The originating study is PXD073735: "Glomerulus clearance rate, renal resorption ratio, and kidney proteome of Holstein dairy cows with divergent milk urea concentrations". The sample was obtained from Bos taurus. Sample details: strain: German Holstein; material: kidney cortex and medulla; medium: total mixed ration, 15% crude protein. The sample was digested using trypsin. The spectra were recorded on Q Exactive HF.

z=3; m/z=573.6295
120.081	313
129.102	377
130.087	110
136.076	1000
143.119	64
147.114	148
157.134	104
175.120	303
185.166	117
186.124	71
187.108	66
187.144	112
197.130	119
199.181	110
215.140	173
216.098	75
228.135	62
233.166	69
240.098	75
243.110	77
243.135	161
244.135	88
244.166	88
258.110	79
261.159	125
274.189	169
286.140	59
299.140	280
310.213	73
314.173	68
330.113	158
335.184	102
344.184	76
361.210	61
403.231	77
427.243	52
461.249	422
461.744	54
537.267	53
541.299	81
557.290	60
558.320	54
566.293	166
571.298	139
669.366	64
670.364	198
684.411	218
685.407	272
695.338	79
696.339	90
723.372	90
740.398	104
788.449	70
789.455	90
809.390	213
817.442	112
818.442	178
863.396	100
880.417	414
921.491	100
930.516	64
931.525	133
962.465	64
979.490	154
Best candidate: IEAINQAVANEYEVR [confident, 99%]
Molecular formula: C74H119N21O26; Error: +1.8 ppm; Share of listed intensity explained: 38%; Order not shown by the fragments: I1-E2, I4-N5
What each peak is:
120.081	313 <?>
129.102	377 <?>
130.087	110 <?>
136.076	1000 <Y immonium>
143.119	64 <?>
147.114	148 <?>
157.134	104 <?>
175.120	303 <y1>
185.166	117 <?>
186.124	71 <?>
187.108	66 <?>
187.144	112 <?>
197.130	119 <?>
199.181	110 <?>
215.140	173 <a2>
216.098	75 <?>
228.135	62 <?>
233.166	69 <?>
240.098	75 <?>
243.110	77 <?>
243.135	161 <b2>
244.135	88 <?>
244.166	88 <?>
258.110	79 <?>
261.159	125 <?>
274.189	169 <y2>
286.140	59 <?>
299.140	280 <?>
310.213	73 <?>
314.173	68 <b3>
330.113	158 <?>
335.184	102 <?>
344.184	76 <?>
361.210	61 <?>
403.231	77 <y3>
427.243	52 <?>
461.249	422 <?>
461.744	54 <?>
537.267	53 <?>
541.299	81 <b5>
557.290	60 <?>
558.320	54 <?>
566.293	166 <y4>
571.298	139 <?>
669.366	64 <b6>
670.364	198 <?>
684.411	218 <?>
685.407	272 <?>
695.338	79 <y5>
696.339	90 <?>
723.372	90 <b7-NH3>
740.398	104 <b7>
788.449	70 <?>
789.455	90 <?>
809.390	213 <y6>
817.442	112 <?>
818.442	178 <?>
863.396	100 <y7-NH3>
880.417	414 <y7>
921.491	100 <?>
930.516	64 <?>
931.525	133 <?>
962.465	64 <y8-NH3>
979.490	154 <y8>